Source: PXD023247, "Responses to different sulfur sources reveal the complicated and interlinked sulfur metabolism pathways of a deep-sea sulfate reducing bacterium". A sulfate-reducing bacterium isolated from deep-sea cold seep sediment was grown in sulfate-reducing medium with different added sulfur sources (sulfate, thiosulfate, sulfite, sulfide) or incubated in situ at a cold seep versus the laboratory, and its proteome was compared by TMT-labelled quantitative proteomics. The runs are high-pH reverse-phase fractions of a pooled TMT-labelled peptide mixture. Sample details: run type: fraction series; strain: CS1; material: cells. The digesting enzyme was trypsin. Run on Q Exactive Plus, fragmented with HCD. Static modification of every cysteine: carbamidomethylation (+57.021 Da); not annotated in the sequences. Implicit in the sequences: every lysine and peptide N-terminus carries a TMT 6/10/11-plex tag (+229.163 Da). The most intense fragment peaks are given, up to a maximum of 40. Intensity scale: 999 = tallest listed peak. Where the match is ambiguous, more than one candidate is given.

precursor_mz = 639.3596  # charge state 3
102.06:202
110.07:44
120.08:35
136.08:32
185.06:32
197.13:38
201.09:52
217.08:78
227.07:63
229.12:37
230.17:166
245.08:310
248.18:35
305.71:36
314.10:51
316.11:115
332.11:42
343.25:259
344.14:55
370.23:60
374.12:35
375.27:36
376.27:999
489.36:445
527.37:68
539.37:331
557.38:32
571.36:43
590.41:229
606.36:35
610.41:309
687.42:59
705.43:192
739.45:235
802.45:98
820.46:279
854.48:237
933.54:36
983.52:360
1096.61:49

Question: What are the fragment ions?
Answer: 376.27 [y1]; 489.36 [y2]; 590.41 [y3]; 705.43 [y4]; 820.46 [y5]; 933.54 [y6]; 343.25 [b1]; 539.37 [b3]; 610.41 [b4]; 739.45 [b5]; 854.48 [b6]; 983.52 [b7]; 1096.61 [b8]; 687.42 [y4-H2O]; 802.45 [y5-H2O]; 197.13 [int(PV)]; 201.09 [int(AE)]; 217.08 [int(DT)]; 227.07 [int(ED-H2O)]; 229.12 [int(LN[Deamidated])]; 245.08 [int(ED)]; 314.10 [int(N[Deamidated]DT-H2O)]; 316.11 [int(AED)]; 332.11 [int(N[Deamidated]DT)]; 344.14 [int(LN[Deamidated]D)]; 374.12 [int(EDE)]; 102.06 [immonium E]; 230.17 [cleaved tag]

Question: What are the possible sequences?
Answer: LPVAEDELN[Deamidated]DTIK
Estimated confidence: 99%
Other contenders: none close

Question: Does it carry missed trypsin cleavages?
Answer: Missed sites: 0.

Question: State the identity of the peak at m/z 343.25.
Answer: mz=343.25; ion=b1; description=the first residue (L), charge 1+

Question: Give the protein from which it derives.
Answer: Uncharacterized protein (E8L03_09630, A0ABX6NEY7), residues 174 to 186 (shared; other genes: 1).